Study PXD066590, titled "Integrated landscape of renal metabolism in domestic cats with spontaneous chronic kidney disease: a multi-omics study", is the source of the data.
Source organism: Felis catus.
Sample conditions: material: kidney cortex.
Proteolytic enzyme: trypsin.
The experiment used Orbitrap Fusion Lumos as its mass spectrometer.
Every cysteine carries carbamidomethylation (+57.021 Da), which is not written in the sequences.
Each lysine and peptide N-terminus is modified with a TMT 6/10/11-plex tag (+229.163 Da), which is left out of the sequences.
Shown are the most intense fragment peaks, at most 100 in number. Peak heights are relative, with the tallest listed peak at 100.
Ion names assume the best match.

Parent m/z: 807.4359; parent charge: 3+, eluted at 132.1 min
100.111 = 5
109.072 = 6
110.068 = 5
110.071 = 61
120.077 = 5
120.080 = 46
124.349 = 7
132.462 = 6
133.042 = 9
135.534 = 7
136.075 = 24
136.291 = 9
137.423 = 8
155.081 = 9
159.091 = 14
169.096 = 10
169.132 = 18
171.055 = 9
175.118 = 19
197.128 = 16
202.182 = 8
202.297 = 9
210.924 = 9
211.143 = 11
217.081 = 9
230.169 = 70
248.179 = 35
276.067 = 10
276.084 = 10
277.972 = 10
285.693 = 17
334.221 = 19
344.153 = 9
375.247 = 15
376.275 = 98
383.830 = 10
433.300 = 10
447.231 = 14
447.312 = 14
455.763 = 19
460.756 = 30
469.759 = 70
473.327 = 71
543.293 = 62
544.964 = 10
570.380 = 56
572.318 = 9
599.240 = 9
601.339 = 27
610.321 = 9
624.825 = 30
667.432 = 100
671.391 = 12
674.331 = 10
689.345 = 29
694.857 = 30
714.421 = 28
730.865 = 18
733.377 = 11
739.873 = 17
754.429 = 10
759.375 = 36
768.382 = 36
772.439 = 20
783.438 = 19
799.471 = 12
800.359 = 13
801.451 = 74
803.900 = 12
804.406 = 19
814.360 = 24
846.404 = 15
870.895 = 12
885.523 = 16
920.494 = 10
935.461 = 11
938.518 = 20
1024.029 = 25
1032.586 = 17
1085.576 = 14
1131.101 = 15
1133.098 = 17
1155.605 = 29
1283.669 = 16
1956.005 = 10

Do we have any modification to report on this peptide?
Modifications to report: none.

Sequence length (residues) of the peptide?
Its length is 17 residues.

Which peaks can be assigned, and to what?
y1 376.275, y2 473.327, y3 570.380, y3++ 285.693, y4 667.432, y4++ 334.221, b3 601.339, b4 714.421, b5 801.451, b6 938.518, b6++ 469.759, b7 1085.576, b7++ 543.293, b8++ 624.825, b9++ 689.345, b10++ 739.873, b11++ 768.382, b12++ 803.900, y11-NH3++ 733.377, b5-H2O 783.438, b6-H2O 920.494, b6-H2O++ 460.756, b10-H2O++ 730.865, b11-H2O++ 759.375, H immonium 110.071, F immonium 120.080, Y immonium 136.075, intact tag 230.169, b12++ isotope 804.406

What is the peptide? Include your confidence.
1) EELLSHFYETGAFPPPK [0.99]

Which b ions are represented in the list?
b3, b4, b5, b6, b7, b8, b9, b10, b11 and b12.

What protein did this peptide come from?
Lysophosphatidylglycerol acyltransferase 1 (LPGAT1, A0ABI7W739), residues 396 to 412.

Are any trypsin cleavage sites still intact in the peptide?
No missed sites.